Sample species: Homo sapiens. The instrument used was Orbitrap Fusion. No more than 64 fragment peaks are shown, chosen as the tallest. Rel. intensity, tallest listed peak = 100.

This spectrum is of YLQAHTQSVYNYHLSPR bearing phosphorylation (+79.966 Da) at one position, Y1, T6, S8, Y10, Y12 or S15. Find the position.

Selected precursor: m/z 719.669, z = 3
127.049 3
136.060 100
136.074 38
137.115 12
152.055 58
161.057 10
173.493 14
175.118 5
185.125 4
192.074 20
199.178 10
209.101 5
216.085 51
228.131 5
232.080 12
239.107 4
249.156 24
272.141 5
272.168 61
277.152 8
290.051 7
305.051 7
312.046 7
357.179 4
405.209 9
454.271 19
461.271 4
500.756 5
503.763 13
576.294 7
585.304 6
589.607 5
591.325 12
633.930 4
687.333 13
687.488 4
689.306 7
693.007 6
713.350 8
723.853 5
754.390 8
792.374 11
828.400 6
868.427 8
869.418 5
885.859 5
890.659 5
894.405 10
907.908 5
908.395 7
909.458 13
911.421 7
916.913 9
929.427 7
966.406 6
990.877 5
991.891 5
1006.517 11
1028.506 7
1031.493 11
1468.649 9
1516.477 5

Site assignment: S15 (YLQAHTQSVYNYHLS[Phospho]PR). Modification at S15 explains y5 at 689.306 and b12 at 1468.649; modification at Y12 does not. The modification must be on S15, not on Y10, to fit y5 at 689.306, y7 at 966.406 and b12 at 1468.649. The ions y5 at 689.306, b9 at 1028.506 and b12 at 1468.649 fit S15 and not S8.

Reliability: 99%
Peak assignments: 136.07 immonium Y, 175.12 y1, 249.16 a2, 272.17 y2, 277.15 b2, 405.21 b3, 454.27 y4-H3PO4, 591.33 y5-H3PO4, 689.31 y5, 723.85 y12-H3PO4++, 754.39 y6-H3PO4, 792.37 y13-H3PO4++, 868.43 y7-H3PO4, 869.42 y7-H3PO4 isotope, 894.41 b15-H3PO4++, 911.42 b8-H2O, 929.43 b8, 966.41 y7, 1028.51 b9, 1031.49 y8-H3PO4, 1468.65 b12